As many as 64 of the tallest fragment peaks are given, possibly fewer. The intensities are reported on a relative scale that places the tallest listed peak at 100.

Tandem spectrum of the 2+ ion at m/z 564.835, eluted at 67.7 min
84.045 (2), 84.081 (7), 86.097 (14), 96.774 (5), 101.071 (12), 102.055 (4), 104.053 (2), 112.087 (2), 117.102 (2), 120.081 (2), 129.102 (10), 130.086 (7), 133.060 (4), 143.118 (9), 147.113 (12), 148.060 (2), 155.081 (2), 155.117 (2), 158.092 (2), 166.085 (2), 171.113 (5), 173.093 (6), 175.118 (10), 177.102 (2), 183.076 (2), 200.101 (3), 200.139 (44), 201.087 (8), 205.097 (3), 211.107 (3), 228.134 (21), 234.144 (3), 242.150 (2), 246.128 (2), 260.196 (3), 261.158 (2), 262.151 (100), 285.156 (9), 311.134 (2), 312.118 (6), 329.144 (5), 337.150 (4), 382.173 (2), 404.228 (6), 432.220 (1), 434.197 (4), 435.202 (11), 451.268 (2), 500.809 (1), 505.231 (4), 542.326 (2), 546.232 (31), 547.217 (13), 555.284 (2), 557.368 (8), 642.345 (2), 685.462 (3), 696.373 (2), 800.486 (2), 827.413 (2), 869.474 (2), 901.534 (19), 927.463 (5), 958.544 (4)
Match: (cam)-AVTDKPSIIK (more likely than not, 75%)
Neutral mass: 1127.655 Da
What each peak is: 84.081 = immonium K-NH3; 86.097 = immonium L/I; 101.071 = a1; 129.102 = y1-H2O; 130.086 = y1-NH3; 147.113 = y1; 200.139 = a2; 228.134 = b2; 260.196 = y2; 451.268 = y8++; 500.809 = y9++; 557.368 = y5; 685.462 = y6; 800.486 = y7; 869.474 = b8; 901.534 = y8

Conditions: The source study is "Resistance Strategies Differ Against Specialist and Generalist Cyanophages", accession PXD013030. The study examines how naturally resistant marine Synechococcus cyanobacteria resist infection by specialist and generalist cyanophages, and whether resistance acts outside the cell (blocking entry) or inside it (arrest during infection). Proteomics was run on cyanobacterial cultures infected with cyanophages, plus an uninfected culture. Experimental condition: organism: Synechococcus; treatment: cyanophage infection. Protease for the digest: trypsin. Fragment spectra were generated by HCD and measured on Q Exactive.